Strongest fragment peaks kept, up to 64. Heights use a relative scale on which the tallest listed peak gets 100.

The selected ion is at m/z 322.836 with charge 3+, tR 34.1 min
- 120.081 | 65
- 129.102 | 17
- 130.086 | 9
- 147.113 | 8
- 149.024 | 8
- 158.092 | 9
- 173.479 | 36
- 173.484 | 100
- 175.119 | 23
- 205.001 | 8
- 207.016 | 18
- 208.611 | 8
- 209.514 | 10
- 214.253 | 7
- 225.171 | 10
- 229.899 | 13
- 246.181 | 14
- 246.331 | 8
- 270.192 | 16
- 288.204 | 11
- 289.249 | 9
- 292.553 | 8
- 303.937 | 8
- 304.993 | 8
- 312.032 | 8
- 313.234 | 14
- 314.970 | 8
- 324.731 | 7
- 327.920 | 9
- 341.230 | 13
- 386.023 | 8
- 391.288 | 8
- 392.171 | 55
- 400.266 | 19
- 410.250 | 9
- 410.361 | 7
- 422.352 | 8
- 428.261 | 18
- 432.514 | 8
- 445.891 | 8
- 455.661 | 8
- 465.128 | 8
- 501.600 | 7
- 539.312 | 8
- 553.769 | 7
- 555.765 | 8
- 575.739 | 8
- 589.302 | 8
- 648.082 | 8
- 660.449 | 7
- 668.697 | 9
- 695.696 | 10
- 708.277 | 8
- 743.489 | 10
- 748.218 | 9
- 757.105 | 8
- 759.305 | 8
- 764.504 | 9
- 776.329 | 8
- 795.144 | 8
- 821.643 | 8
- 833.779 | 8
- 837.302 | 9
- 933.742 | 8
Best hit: RLASFGC[Carbamidomethyl]R (95%)
Theoretical neutral mass: 965.4865 Da
Share of listed intensity explained: 29%
Bond coverage: 5 of 7
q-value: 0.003
Protein: Carbamoyl phosphate synthase arginine-specific small chain (CHLRE_06g308500v5, A8IMN5)
Location: 286-293
Precursor neutral mass: 965.486 Da
Assigned peaks: immonium F at 120.081, y3 at 392.171, y1 at 175.119, a4 at 400.266, b4 at 428.261, b2 at 270.192, a3 at 313.234, b3 at 341.230, b4-18 at 410.250, y1-17 at 158.092

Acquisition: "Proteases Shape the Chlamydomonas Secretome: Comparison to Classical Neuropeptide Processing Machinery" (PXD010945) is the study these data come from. Taxonomy: Chlamydomonas reinhardtii. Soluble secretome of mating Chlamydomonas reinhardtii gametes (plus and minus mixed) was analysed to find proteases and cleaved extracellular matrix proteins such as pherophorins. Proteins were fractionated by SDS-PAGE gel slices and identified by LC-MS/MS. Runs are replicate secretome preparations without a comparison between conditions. Experimental condition: material: soluble secretome of mating gametes; extract: SDS-PAGE gel slice, tryptic digest. Proteins were cut into peptides with trypsin. Spectra were acquired by HCD fragmentation; the instrument was Orbitrap Fusion.